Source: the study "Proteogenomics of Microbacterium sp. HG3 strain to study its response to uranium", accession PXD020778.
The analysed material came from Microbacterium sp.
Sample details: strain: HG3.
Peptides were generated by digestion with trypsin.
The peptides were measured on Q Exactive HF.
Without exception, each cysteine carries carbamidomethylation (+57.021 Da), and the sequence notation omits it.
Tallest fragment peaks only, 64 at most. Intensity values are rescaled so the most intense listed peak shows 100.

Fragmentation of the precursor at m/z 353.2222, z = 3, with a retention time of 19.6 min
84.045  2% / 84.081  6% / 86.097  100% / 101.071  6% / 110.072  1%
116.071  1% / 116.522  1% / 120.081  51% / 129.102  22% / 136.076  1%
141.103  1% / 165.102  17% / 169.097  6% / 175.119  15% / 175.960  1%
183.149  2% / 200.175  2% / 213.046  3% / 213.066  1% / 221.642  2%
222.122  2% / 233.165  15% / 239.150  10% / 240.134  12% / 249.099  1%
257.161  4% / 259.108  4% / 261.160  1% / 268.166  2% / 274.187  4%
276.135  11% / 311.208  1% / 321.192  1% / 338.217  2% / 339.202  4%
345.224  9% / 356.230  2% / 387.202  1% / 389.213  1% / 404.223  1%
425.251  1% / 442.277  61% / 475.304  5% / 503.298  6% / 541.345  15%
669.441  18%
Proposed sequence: IFQKVPAVR
Conf.: 0.99
Mods: none
Chemical formula: C50H84N14O11
Theoretical neutral mass: 1056.6444 Da
Precursor mass error: +0.4 ppm
Intensity explained: 77%
Bond coverage: 7 of 8
Residues whose order the peaks leave open: I1-F2
Assignments:
84.045  2% <Imm-Q-NH3> / 84.081  6% <Imm-K-NH3> / 86.097  100% <Imm-L/I> / 101.071  6% <Imm-Q> / 110.072  1% <?>
116.071  1% <?> / 116.522  1% <?> / 120.081  51% <Imm-F> / 129.102  22% <?> / 136.076  1% <?>
141.103  1% <int. PA-CO> / 165.102  17% <?> / 169.097  6% <int. PA> / 175.119  15% <y1> / 175.960  1% <?>
183.149  2% <?> / 200.175  2% <?> / 213.046  3% <?> / 213.066  1% <?> / 221.642  2% <y4²⁺>
222.122  2% <?> / 233.165  15% <a2> / 239.150  10% <?> / 240.134  12% <?> / 249.099  1% <?>
257.161  4% <y2-NH3> / 259.108  4% <?> / 261.160  1% <b2> / 268.166  2% <int. VPA> / 274.187  4% <y2>
276.135  11% <int. FQ> / 311.208  1% <?> / 321.192  1% <?> / 338.217  2% <?> / 339.202  4% <?>
345.224  9% <y3> / 356.230  2% <int. QKV> / 387.202  1% <?> / 389.213  1% <?> / 404.223  1% <?>
425.251  1% <y4-NH3> / 442.277  61% <y4> / 475.304  5% <?> / 503.298  6% <int. FQKV> / 541.345  15% <y5>
669.441  18% <y6>